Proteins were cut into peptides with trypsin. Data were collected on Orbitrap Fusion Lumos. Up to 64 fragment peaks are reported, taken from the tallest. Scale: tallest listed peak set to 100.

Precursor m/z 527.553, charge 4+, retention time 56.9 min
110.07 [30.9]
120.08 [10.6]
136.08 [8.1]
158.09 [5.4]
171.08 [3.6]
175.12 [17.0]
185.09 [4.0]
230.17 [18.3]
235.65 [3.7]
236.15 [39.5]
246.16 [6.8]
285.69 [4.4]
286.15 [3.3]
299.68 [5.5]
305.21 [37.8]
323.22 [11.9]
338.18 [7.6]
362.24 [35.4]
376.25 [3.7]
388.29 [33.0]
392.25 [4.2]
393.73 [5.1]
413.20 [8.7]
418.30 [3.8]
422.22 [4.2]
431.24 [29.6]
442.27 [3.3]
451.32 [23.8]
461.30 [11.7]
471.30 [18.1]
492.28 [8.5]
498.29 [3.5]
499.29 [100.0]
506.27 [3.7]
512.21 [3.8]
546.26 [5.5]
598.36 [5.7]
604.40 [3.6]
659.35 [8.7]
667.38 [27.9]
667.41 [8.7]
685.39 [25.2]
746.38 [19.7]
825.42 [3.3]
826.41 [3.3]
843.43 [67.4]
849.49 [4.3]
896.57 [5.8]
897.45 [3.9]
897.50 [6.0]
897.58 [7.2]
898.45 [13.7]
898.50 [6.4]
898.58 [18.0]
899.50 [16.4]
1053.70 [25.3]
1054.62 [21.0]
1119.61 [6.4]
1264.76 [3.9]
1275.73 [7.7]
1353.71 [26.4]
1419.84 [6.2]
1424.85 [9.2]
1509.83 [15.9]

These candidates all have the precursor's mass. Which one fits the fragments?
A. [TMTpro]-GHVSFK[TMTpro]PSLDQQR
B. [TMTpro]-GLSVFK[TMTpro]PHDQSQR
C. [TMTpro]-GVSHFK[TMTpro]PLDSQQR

Answer: A
b and y ions that find a matching peak: 15 for A, 2 for B and 10 for C.

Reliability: near certain, 99%
Ion assignments:
499.29 → b2
843.43 → y7
305.21 → cleaved tag
362.24 → b1
110.07 → H immonium
431.24 → y3
667.38 → b4-H2O
685.39 → b4
746.38 → y6
471.30 → a2
175.12 → y1
1509.83 → y10
120.08 → F immonium
667.41 → int. SFK[TMTpro]
413.20 → int. PSLD
659.35 → y5
1275.73 → y8
598.36 → b3
299.68 → b3(2+)
546.26 → y4
158.09 → y1-NH3
422.22 → y7(2+)
185.09 → int. PS
1264.76 → b6
826.41 → y7-NH3
286.15 → y2-NH3
825.42 → y7-H2O